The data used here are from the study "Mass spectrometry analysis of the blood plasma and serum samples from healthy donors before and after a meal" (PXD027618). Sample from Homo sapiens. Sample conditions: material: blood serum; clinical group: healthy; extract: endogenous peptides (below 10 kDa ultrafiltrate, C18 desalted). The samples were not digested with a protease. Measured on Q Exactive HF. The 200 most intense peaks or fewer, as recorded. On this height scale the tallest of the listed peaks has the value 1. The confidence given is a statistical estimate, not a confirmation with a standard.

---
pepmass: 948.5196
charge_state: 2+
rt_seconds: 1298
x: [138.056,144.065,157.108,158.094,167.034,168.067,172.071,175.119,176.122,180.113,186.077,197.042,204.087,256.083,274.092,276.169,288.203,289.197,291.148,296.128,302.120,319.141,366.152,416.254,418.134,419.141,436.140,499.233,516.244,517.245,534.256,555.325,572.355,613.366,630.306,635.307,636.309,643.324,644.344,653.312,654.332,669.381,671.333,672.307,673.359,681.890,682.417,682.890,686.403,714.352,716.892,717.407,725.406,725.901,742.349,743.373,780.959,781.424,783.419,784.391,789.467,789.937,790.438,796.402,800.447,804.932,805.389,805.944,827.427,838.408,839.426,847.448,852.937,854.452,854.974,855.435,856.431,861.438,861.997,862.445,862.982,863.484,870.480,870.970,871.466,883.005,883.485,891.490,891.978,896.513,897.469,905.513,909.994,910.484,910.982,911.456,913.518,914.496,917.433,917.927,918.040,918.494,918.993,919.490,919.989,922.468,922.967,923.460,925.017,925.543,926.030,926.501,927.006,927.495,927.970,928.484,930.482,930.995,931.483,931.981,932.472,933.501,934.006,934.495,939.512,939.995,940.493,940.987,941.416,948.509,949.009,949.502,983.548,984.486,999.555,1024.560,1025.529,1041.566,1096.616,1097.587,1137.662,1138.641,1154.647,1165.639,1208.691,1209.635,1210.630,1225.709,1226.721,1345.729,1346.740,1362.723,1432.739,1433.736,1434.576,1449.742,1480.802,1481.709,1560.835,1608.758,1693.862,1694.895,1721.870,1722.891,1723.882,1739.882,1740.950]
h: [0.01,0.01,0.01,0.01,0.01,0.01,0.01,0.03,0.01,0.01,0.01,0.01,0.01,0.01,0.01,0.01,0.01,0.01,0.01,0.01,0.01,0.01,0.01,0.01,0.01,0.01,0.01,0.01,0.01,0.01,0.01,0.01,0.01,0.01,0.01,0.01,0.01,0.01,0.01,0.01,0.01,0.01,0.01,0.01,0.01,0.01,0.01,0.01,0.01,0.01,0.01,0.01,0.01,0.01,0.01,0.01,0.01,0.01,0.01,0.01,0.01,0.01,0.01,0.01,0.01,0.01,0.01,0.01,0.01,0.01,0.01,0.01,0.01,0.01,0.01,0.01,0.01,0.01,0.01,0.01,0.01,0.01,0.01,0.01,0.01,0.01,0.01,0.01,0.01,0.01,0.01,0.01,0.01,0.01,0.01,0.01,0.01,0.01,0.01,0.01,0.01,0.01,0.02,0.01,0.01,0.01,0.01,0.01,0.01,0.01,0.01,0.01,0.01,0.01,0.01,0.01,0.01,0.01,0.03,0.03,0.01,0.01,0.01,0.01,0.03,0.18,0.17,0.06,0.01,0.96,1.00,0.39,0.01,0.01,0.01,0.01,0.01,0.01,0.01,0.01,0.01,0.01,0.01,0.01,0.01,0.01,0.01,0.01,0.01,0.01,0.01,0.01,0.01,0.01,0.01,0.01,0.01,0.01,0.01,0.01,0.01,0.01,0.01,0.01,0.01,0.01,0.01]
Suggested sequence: NGFKSHALQLNNRQIR
Match confidence: confident
Calculated mass: 1895.0238 Da; Mass error: +0.4 ppm; Intensity explained: 18%; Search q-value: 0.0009; Neutral mass: 1895.025 Da; Stretches of unproven order: none
What each peak is:
y1 175.12
y2 288.20
y3 416.25
y4 572.36
y5 686.40
y6 800.45
y7 913.52
y10 1225.71
y10 2+ 613.37
y11 2+ 681.89
y12 2+ 725.41
y13 2+ 789.47
y14 2+ 862.98
y15 2+ 891.49
b2 172.07
b3 319.14
b5 534.26
b6 671.33
b7 742.35
b8 855.44
b13 1480.80
b14 2+ 804.93
y1-H2O 157.11
y1-NH3 158.09
y4-NH3 555.33
y5-NH3 669.38
y6-NH3 783.42
y7-NH3 896.51
y8-NH3 1024.56
y9-NH3 1137.66
y10-NH3 1208.69
y11-NH3 1345.73
y12-NH3 2+ 716.89
b5-NH3 517.25
b6-H2O 653.31
b8-NH3 838.41
b12-NH3 2+ 654.33
b14-NH3 2+ 796.40
b15-NH3 2+ 852.94
a3 291.15
parent-H2O 2+ 939.51
parent-NH3 2+ 940.00
int. FK 276.17
y1 iso1 176.12
y12 2+ iso1 725.90
b8 iso1 856.43
y14 2+ iso1 863.48
parent-NH3 2+ iso1 940.49
parent-NH3 2+ iso2 940.99
y10 iso1 1226.72
y11-NH3 iso1 1346.74